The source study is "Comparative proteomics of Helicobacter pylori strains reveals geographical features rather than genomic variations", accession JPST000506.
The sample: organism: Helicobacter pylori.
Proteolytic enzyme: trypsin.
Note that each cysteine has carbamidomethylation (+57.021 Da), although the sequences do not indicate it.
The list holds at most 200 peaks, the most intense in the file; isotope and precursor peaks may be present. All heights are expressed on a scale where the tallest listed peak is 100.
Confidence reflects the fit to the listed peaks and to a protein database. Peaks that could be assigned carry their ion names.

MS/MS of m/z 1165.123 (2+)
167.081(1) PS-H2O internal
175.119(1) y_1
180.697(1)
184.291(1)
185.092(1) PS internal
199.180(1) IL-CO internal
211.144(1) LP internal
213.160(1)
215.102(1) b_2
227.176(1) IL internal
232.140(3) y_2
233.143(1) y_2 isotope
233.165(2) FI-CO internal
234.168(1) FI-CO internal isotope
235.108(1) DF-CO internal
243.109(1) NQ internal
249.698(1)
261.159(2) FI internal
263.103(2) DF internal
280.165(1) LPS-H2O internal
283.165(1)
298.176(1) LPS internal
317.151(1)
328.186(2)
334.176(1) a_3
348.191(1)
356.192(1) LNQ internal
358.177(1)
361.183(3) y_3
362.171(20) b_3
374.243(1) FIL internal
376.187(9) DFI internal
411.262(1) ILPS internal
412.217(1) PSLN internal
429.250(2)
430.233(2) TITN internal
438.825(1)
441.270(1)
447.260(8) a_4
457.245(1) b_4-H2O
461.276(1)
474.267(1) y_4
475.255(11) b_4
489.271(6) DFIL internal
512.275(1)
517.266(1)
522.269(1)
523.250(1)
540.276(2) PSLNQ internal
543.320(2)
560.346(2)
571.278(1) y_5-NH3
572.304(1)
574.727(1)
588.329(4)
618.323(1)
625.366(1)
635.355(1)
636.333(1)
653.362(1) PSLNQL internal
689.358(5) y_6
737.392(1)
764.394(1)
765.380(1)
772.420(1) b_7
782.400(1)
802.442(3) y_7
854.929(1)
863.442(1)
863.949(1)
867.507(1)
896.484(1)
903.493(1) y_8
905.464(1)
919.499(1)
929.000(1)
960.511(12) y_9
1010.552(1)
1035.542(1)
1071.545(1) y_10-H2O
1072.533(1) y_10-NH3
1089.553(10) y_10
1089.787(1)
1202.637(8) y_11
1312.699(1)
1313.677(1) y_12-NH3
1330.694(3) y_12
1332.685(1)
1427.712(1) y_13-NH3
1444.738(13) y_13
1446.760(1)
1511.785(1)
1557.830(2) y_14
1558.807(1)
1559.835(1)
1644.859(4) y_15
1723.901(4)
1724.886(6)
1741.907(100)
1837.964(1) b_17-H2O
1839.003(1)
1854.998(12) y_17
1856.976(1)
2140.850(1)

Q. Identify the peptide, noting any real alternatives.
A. VDFILPSLNQLEGTITNIEGR
P(correct): 0.99

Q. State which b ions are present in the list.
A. b2, b3, b4 and b7.

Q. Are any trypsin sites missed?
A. None were missed.